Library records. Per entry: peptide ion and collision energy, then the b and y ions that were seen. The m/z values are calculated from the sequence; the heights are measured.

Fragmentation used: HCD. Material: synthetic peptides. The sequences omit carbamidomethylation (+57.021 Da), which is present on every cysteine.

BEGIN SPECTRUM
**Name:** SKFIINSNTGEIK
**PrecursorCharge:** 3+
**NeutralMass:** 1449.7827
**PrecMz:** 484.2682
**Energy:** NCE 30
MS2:
(476.287, 100) [b4]
(547.309, 65) [y5]
(446.261, 57) [y4]
(748.384, 46) [y7]
(216.134, 45) [b2]
(260.197, 43) [y2]
(147.113, 38) [y1]
(661.352, 37) [y6]
(589.371, 35) [b5]
(862.427, 33) [y8]
(363.203, 28) [b3]
(703.414, 12) [b6]
(274.158, 7) [y5++]
(790.446, 7) [b7]
END SPECTRUM

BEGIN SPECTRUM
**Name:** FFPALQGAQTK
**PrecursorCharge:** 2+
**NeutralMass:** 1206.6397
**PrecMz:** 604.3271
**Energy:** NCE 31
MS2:
(457.259, 100) [y9++]
(913.510, 48) [y9]
(745.420, 18) [y7]
(504.278, 14) [y5]
(816.457, 13) [y8]
(632.336, 11) [y6]
(295.144, 10) [b2]
(147.113, 7) [y1]
(530.793, 4) [y10++]
(248.160, 3) [y2]
(376.219, 2) [y3]
(447.256, 2) [y4]
(373.214, 1) [y7++]
END SPECTRUM

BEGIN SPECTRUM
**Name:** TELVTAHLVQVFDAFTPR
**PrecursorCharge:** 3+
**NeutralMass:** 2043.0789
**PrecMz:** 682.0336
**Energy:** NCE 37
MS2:
(231.098, 100) [b2]
(591.325, 77) [y5]
(706.352, 51) [y6]
(853.420, 50) [y7]
(1179.616, 37) [y10]
(1080.547, 28) [y9]
(344.182, 23) [b3]
(952.489, 23) [y8]
(1292.700, 23) [y11]
(520.288, 20) [y4]
(865.478, 18) [b8]
(272.172, 17) [y2]
(964.546, 15) [b9]
(1092.605, 15) [b10]
(373.219, 12) [y3]
(752.394, 12) [b7]
(175.119, 7) [y1]
(715.383, 7) [y12++]
(1191.673, 5) [b11]
(1429.759, 5) [y12]
(443.250, 3) [b4]
(615.335, 3) [b6]
(850.960, 3) [y15++]
(907.502, 3) [y16++]
(376.701, 2) [b7++]
(433.243, 1) [b8++]
END SPECTRUM

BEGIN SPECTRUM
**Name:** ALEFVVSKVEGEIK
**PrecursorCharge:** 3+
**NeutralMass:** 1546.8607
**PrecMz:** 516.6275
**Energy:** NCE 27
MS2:
(682.377, 100) [y12++]
(617.856, 43) [y11++]
(185.128, 30) [b2]
(544.322, 21) [y10++]
(494.787, 20) [y9++]
(674.372, 11) [y6]
(889.499, 10) [y8]
(445.253, 9) [y8++]
(738.919, 9) [y13++]
(988.567, 8) [y9]
(147.113, 7) [y1]
(314.171, 7) [b3]
(260.197, 6) [y2]
(446.261, 5) [y4]
(575.304, 4) [y5]
(1087.636, 3) [y10]
(401.737, 2) [y7++]
(461.239, 2) [b4]
(560.308, 2) [b5]
(802.467, 2) [y7]
(746.408, 1) [b7]
END SPECTRUM

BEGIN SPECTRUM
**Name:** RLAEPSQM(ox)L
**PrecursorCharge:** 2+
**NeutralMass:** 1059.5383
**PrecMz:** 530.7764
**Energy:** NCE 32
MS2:
(470.272, 100) [b4]
(782.416, 95) [b7]
(279.137, 38) [y2]
(654.357, 33) [b6]
(465.229, 23) [b8++]
(591.281, 14) [y5]
(929.451, 13) [b8]
(341.230, 12) [b3]
(567.325, 7) [b5]
(132.102, 6) [y1]
(327.682, 5) [b6++]
END SPECTRUM

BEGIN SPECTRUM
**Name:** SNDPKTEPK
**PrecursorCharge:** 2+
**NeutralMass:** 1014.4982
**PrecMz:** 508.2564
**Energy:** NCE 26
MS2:
(244.166, 100) [y2]
(699.404, 84) [y6]
(772.347, 71) [b7]
(317.109, 46) [b3]
(350.205, 43) [y6++]
(202.082, 25) [b2]
(814.430, 23) [y7]
(407.719, 15) [y7++]
(464.740, 10) [y8++]
(474.256, 9) [y4]
(147.113, 6) [y1]
(643.305, 5) [b6]
(869.400, 3) [b8]
(435.204, 2) [b8++]
(542.257, 2) [b5]
(602.351, 2) [y5]
(373.208, 1) [y3]
(928.473, 1) [y8]
END SPECTRUM

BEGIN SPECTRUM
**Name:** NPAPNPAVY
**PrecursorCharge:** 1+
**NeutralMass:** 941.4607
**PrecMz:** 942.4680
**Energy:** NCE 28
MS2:
(660.335, 100) [y6]
(449.239, 74) [y4]
(380.193, 57) [b4]
(212.103, 56) [b2]
(761.394, 39) [b8]
(494.236, 36) [b5]
(283.140, 31) [b3]
(828.425, 20) [y8]
(662.326, 17) [b7]
(731.372, 17) [y7]
(281.150, 7) [y2]
(563.282, 4) [y5]
(591.289, 3) [b6]
END SPECTRUM